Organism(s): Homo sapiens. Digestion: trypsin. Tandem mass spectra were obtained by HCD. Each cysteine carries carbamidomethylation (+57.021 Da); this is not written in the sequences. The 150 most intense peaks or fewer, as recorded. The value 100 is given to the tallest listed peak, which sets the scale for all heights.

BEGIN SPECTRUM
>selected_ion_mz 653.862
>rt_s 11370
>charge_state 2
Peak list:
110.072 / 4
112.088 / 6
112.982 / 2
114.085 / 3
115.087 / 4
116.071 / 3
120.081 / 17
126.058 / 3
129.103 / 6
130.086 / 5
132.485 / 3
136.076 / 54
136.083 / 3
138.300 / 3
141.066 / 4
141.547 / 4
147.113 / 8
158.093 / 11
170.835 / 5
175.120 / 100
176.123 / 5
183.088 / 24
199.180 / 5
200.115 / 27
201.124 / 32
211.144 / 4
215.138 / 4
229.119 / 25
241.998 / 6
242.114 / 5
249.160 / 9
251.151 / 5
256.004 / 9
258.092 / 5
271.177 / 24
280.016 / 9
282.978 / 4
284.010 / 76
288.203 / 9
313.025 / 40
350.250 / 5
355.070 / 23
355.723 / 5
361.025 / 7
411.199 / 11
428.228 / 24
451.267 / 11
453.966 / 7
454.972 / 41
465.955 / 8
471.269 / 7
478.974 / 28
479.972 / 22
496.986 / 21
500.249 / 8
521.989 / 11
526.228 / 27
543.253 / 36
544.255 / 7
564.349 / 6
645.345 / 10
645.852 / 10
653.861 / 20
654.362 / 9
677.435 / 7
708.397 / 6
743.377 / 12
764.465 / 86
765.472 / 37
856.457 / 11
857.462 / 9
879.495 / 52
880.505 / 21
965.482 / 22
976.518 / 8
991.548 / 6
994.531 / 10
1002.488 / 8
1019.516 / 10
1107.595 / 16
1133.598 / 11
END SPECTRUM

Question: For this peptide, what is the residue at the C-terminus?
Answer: Arginine, i.e. R.

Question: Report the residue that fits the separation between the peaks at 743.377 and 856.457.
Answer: Measured gap 113.080 versus residue mass 113.084: a match to leucine or isoleucine (L/I).

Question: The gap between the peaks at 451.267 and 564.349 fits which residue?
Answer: Between the peaks lies a gap of 113.082, matching leucine or isoleucine (L/I), for which the residue mass is 113.084.

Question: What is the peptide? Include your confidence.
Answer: (+43.01)-RLDDSLLYLR - 99%

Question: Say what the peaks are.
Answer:
imm R-NH3 112.088
imm Y 136.076
y1-NH3 158.093
y1 175.120
y1 isotope 176.123
b1 200.115
SL internal 201.124
LD internal 229.119
y2-NH3 271.177
y2 288.203
b3-NH3 411.199
b3 428.228
y3 451.267
b4-NH3 526.228
b4 543.253
b4 isotope 544.255
y4 564.349
precursor-NH3++ 645.345
precursor++ 653.861
precursor++ isotope 654.362
y5 677.435
b6 743.377
y6 764.465
y6 isotope 765.472
b7 856.457
b7 isotope 857.462
y7 879.495
y7 isotope 880.505
y8-H2O 976.518
y8 994.531
b8-NH3 1002.488
b8 1019.516
y9 1107.595

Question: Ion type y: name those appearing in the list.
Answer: y1, y2, y3, y4, y5, y6, y7, y8 and y9.